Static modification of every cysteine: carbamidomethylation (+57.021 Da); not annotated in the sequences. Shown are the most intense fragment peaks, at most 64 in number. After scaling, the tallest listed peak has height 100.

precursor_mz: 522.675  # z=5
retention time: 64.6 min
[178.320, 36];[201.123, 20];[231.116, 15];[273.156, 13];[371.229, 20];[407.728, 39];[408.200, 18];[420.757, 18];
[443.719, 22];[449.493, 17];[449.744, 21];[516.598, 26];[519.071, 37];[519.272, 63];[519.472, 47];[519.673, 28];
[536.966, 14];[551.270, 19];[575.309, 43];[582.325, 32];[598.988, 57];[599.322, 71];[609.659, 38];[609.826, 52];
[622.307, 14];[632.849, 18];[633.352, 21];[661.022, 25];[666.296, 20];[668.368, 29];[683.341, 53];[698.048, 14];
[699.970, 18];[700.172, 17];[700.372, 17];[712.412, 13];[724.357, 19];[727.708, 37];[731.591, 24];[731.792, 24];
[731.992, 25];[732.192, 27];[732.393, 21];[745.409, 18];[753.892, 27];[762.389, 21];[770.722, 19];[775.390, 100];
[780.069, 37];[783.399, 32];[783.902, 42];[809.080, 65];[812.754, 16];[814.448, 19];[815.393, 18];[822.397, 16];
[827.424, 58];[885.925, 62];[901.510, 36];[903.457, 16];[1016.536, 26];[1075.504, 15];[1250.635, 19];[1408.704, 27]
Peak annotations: y15^3 at 536.966, y16^3 +D at 575.309, y17^3 +A at 598.988, y19^3 +SV at 661.022, z7 at 712.412, z8^2 +K at 420.757, z10^2 +WH at 582.325, z11^2 +T at 632.849, z12^2 +A at 668.368, z22^3 at 780.069, z23^3 +S at 809.080, b8 at 815.393, c3 +APS at 273.156, c9 at 903.457, c11 +DG at 1075.504, c17^2 at 885.925, c21^3 at 727.708, c22^3 +E at 770.722, c24^3 +AV at 827.424, p-H2O^5 at 519.071, p-NH3^5 at 519.272, p-NH3^5 M+1 at 519.472, p-NH3^5 M+2 at 519.673, y17^3 M+1 at 599.322, z11^2 M+1 at 633.352
Interpretation: APSFPESVADGTVATWHKKPGEAVK (near certain, 99%)
Modified residues: none
Chemical formula: C118H181N31O36
Intensity explained: 45%
Cleavages seen: 15 of 24
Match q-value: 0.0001
Order not shown by the fragments: A1-P2, F4-E6, S7-V8, T12-V13, W16-H17, K19-G21, A23-V24

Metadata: Conditions of this sample: organism: Homo sapiens; method: Orbitrap Fusion Lumos, trypsin digest, EThcD. Enzymatic digestion was performed using trypsin. These are EThcD spectra.